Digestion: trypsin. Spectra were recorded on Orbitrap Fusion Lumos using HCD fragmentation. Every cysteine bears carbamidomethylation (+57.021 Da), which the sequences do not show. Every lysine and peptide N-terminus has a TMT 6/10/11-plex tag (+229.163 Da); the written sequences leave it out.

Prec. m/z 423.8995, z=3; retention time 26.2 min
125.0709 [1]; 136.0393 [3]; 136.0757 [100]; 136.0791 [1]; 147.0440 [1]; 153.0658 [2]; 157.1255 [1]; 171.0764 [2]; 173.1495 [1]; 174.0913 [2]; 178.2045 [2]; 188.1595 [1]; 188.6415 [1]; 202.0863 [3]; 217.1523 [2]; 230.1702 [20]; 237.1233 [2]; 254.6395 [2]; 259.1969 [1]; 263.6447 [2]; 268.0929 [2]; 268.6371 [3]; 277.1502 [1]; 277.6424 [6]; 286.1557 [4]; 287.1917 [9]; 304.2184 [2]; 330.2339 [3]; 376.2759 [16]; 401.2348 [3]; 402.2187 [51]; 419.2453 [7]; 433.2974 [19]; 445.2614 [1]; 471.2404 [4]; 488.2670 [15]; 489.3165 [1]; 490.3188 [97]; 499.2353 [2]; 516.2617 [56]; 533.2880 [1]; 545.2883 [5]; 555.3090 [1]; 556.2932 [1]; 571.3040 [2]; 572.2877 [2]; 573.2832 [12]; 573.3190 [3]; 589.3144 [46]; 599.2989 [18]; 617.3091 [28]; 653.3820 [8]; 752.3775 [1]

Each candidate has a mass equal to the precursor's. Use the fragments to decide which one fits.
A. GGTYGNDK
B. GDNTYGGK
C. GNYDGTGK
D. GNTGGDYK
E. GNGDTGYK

B fits best. Match counts for b and y ions: 4 for A, 10 for B, 6 for C, 4 for D and 5 for E.

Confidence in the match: 99%
Matched peaks: 136.0757 (Imm-Y), 490.3188 (y3), 516.2617 (b3), 402.2187 (b2), 589.3144 (a4), 617.3091 (b4), 230.1702 (intact tag), 433.2974 (y2), 599.2989 (b4-H2O), 376.2759 (y1), 488.2670 (a3), 287.1917 (b1), 653.3820 (y4), 217.1523 (y2^2), 499.2353 (b3-NH3), 188.6415 (y1^2), 259.1969 (a1)